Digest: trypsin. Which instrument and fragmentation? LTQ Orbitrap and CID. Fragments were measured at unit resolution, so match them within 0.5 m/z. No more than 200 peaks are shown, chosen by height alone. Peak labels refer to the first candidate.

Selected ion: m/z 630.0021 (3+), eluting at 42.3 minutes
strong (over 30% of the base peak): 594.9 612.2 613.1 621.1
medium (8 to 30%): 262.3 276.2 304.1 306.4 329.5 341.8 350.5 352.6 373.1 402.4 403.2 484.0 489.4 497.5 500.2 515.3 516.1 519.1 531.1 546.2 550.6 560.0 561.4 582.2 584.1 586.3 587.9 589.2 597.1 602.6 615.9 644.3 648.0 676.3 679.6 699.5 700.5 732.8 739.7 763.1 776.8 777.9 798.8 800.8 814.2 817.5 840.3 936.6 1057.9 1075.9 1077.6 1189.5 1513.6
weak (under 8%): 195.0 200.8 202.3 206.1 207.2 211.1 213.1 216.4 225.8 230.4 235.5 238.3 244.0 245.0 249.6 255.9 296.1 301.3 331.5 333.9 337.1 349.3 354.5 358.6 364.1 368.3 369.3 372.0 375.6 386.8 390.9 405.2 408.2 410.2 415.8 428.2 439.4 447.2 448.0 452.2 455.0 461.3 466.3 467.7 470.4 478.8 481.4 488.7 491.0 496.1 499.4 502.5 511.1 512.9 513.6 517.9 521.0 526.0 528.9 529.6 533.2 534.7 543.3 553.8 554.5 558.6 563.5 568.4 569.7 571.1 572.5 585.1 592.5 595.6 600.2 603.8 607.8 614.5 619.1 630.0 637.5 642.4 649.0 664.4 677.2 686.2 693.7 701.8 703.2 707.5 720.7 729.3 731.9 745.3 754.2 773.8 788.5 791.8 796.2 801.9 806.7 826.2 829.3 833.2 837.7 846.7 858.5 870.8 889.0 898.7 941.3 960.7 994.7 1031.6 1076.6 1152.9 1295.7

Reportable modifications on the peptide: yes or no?
Nope.

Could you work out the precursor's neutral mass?
1886.984 Da, the result of (m/z minus 1.00728) times 3.

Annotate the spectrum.
* 262.3 = y2
* 489.4 = y4
* 531.1 = b5
* 586.3 = b11-H2O 2+
* 594.9 = b11 2+
* 612.2 = b6-H2O
* 613.1 = b6-NH3
* 644.3 = b12 2+
* 679.6 = y12 2+
* 699.5 = y6
* 814.2 = b15 2+ or y15 2+
* 1189.5 = b11
* 1513.6 = y14 or b14

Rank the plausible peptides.
FLNGVVDSEDLPLNISR
Posterior probability: 99%
Other candidates: -

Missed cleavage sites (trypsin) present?
None.

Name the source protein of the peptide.
Chaperone protein HtpG (htpG, B2UP42), residues 307 to 323.

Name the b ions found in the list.
b5, b11 and b12.